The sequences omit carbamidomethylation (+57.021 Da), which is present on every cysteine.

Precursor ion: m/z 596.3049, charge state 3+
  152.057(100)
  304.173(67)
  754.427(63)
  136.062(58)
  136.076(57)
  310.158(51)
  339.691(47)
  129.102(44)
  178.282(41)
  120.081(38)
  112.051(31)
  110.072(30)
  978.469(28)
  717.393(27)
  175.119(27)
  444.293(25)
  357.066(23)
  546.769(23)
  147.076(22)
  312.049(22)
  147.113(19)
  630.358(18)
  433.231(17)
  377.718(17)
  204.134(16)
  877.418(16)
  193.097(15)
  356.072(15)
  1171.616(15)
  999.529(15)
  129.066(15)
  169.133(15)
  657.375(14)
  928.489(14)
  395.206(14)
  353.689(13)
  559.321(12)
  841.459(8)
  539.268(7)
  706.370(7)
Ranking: {"SSGSTPVTAASSPK[+226.0776]VGK": "90%"}
Modified residues: biotinylation on K14 | Molecular formula: C75H127N21O27S | Bond coverage: 8 of 16 | Protein match: Proliferation marker protein Ki-67 (Mki67, E9PVX6) | Species: Mus musculus | Measured neutral mass: 1785.893 Da | Order not fixed by the main ion series: S1-V7, T8-A9, K14-V15
Peak assignments:
129.10,y1-H2O
147.08,a2
147.11,y1
204.13,y2
377.72,y5++
657.38,y4
754.43,y5
841.46,y6
928.49,y7
999.53,y8
1171.62,y10

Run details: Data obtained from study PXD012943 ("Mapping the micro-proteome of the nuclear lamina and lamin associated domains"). The sample analysed here came from Mus musculus. Cleaved with trypsin. MS/MS on LTQ Orbitrap, fragmentation by HCD.